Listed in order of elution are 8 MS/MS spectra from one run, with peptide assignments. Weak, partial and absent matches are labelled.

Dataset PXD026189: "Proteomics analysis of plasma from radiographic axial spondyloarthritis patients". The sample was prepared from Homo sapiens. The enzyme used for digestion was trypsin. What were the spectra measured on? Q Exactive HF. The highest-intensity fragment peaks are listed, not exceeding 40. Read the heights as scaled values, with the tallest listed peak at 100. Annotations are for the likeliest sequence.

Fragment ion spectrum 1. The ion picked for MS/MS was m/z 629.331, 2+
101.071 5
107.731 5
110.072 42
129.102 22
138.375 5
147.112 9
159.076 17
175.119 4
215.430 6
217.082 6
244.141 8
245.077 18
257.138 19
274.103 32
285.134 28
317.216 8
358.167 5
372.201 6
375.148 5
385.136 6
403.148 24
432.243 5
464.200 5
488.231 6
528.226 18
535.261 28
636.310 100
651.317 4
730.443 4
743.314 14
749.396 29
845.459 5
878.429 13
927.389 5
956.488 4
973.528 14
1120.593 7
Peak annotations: 147.112 = y1 +K, 317.216 = y3 +GL, 432.243 = y4 +D, 730.443 = y7 +LGK, 845.459 = y8 +N(+0.98), 973.528 = y9 +Q, 1120.593 = y10 +F, 285.134 = b2 +HF, 129.102 = y1-H2O, 257.138 = a2, 101.071 = Q immonium, 110.072 = H immonium
Possible peptides:
1) HFQN(+0.98)LGKDGLK [95%]
Formula: C56H88N16O17
Cleavages seen: 7 of 10

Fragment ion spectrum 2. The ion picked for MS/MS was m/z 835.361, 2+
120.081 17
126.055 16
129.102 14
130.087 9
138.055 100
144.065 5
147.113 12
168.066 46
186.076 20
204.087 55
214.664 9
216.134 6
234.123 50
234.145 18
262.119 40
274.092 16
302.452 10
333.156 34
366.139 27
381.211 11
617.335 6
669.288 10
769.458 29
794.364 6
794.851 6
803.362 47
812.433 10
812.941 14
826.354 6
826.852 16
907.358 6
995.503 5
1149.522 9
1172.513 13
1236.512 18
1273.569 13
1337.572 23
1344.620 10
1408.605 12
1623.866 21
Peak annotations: 147.113 = y1 +K, 234.145 = y2 +S, 381.211 = y3 +F, 907.358 = y7, 1236.512 = y10 +SNK, 1337.572 = y11 +T, 669.288 = y11^2+, 1408.605 = y12 +A, 262.119 = b2 +NF, 333.156 = b3 +A, 129.102 = y1-H2O, 130.087 = y1-NH3, 216.134 = y2-H2O, 1273.569 = y11-CH4SO, 234.123 = a2, 803.362 = p-CH4SO^2+, 826.354 = p-H2O^2+, 826.852 = p-NH3^2+, 120.081 = F immonium
Possible peptides:
1) NFATSNKM(+31.99)DM(+15.99)TFSK [90%]
Formula: C69H108N18O26S2
Cleavages seen: 7 of 13

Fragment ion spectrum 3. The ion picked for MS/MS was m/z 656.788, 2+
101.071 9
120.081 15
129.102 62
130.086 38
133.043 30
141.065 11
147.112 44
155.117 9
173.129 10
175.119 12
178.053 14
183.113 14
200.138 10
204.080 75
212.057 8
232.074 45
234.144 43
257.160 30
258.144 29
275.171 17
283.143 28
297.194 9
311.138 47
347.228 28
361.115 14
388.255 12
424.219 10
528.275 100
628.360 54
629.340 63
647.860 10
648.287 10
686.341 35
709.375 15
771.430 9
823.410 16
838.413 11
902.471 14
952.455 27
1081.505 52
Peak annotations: 147.112 = y1 +K, 275.171 = y2 +Q, 388.255 = y3 +I, 709.375 = y5 +C(+71.04)F, 823.410 = y6 +N, 952.455 = y7 +E, 1081.505 = y8 +E, 232.074 = b2 +C(+57.02)A, 361.115 = b3 +E, 129.102 = y1-H2O, 130.086 = y1-NH3, 257.160 = y2-H2O, 258.144 = y2-NH3, 133.043 = a1, 204.080 = a2, 101.071 = Q immonium, 120.081 = F immonium
Possible peptides:
1) C(+57.02)AEENC(+71.04)FIQK [75%]

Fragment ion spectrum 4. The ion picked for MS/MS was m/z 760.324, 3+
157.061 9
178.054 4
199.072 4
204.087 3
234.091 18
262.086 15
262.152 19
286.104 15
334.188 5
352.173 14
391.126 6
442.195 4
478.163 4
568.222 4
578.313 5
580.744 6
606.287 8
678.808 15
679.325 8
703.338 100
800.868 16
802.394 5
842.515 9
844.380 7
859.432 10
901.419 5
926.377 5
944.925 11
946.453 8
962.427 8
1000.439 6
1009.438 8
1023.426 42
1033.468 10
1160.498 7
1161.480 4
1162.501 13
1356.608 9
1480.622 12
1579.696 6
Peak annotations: 568.222 = y4, 926.377 = y8, 1023.426 = y9 +P, 1160.498 = y10 +H, 580.744 = y10^2+, 1356.608 = y12 +PV, 678.808 = y12^2+, 800.868 = y14^2+ +PF, 844.380 = y15^2+ +S, 901.419 = y16^2+ +N, 944.925 = y17^2+ +S, 1009.438 = y18^2+ +E, 262.086 = b2 +SC(+71.04), 391.126 = b3 +E, 478.163 = b4 +S, 1000.439 = y18-H2O^2+, 234.091 = a2, 334.188 = internal PVH, 578.313 = internal PFPVH
Possible peptides:
1) SC(+71.04)ESNSPFPVHPGTAEC(+57.02)C(+57.02)TK [75%]

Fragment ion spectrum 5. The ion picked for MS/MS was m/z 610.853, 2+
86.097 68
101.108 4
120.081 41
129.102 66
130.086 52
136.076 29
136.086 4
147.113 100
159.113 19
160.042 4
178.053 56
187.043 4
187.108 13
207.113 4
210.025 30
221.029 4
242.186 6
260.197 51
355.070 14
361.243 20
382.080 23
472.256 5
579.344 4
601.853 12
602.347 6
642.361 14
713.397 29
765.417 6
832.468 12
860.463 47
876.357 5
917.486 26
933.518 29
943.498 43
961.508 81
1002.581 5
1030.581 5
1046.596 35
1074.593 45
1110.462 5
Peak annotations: 147.113 = y1 +K, 260.197 = y2 +L, 361.243 = y3 +T, 579.344 = y5 +AF, 765.417 = y7 +GE, 187.108 = b2 +SV, 642.361 = b6, 713.397 = b7 +A, 860.463 = b8 +F, 961.508 = b9 +T, 1074.593 = b10 +L, 129.102 = y1-H2O, 130.086 = y1-NH3, 242.186 = y2-H2O, 943.498 = b9-H2O, 472.256 = b9-H2O^2+, 159.113 = a2, 832.468 = a8, 933.518 = a9, 1046.596 = a10, 601.853 = p-H2O^2+, 602.347 = p-NH3^2+, 86.097 = L/I immonium, 101.108 = K immonium, 120.081 = F immonium
Possible peptides:
1) SVIRGEAFTLK [99%]
Formula: C55H93N15O16
Cleavages seen: 7 of 10

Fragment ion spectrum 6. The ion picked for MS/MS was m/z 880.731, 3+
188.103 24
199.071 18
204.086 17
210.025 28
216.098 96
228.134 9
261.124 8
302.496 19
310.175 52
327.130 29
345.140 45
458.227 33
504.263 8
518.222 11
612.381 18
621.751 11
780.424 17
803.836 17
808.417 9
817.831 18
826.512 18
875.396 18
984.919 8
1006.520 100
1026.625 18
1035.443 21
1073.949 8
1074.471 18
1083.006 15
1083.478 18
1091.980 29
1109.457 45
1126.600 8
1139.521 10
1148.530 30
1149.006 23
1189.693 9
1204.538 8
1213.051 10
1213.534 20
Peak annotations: 310.175 = y2 +YK, 780.424 = y7, 1006.520 = y9 +PE, 984.919 = y17^2+, 1035.443 = y18^2+ +T, 1091.980 = y19^2+ +L, 1148.530 = y20^2+ +I, 1213.051 = y21^2+ +E, 216.098 = b2 +NT, 345.140 = b3 +E, 458.227 = b4 +I, 1083.478 = y19-NH3^2+, 1139.521 = y20-H2O^2+, 1204.538 = y21-NH3^2+, 199.071 = b2-NH3, 327.130 = b3-H2O, 188.103 = a2, 261.124 = internal YP
Possible peptides:
1) NTEILTGSWSDQTYPEGTQAIYK and a calcium ion in place of two protons (+37.947 Da), position not fixed by the fragments [40%]

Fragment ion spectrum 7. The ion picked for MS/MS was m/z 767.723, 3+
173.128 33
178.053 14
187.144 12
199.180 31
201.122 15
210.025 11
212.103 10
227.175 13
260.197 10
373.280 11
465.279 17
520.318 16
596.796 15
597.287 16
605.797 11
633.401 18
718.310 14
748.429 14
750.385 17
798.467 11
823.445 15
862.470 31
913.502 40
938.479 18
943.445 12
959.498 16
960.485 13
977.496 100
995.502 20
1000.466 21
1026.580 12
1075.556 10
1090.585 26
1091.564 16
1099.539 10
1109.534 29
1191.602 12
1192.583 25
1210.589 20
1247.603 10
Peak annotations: 260.197 = y2 +IK, 373.280 = y3 +L, 187.144 = y3^2+, 520.318 = y4 +M(+15.99), 633.401 = y5 +I, 748.429 = y6 +D, 862.470 = y7 +N, 977.496 = y8 +D, 1090.585 = y9 +L, 227.175 = b2 +II, 465.279 = b4 +TH, 823.445 = b7 +PNF, 1109.534 = b10 +NGN(+0.98), 1210.589 = b11 +T, 605.797 = b11^2+, 798.467 = y7-CH4SO, 913.502 = y8-CH4SO, 959.498 = y8-H2O, 1026.580 = y9-CH4SO, 1192.583 = b11-H2O, 596.796 = b11-H2O^2+, 597.287 = b11-NH3^2+, 199.180 = a2, 212.103 = internal PN
Possible peptides:
1) IITHPNFNGN(+0.98)TLDNDIM(+15.99)LIK picked at isotope +1 [80%]
2) IITHPNFN(+0.98)GNTLDN(+0.98)DIM(+15.99)LIK [5%]

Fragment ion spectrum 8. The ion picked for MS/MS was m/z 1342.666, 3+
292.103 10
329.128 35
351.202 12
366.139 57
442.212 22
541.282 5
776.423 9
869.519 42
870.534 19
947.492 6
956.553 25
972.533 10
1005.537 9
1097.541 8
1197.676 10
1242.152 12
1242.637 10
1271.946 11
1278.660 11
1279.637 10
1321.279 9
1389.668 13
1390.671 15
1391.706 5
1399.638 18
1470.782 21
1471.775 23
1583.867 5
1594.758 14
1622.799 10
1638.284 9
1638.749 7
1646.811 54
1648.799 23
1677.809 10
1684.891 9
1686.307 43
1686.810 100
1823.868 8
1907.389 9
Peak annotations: 1278.660 = y13, 1622.799 = y16 +TGW, 1594.758 = y29^2+, 1638.284 = y30^2+ +S, 1686.810 = y31^2+ +P, 1907.389 = y35^2+, 1271.946 = y35^3+, 541.282 = b5, 1677.809 = y31-H2O^2+, 329.128 = internal PAC(+57.02), 442.212 = internal IPAC(+57.02)
Possible peptides:
1) VIPAC(+57.02)LPSPN(+0.98)YVVADRTEC(+57.02)FITGWGETQGTFGAGLLK [35%]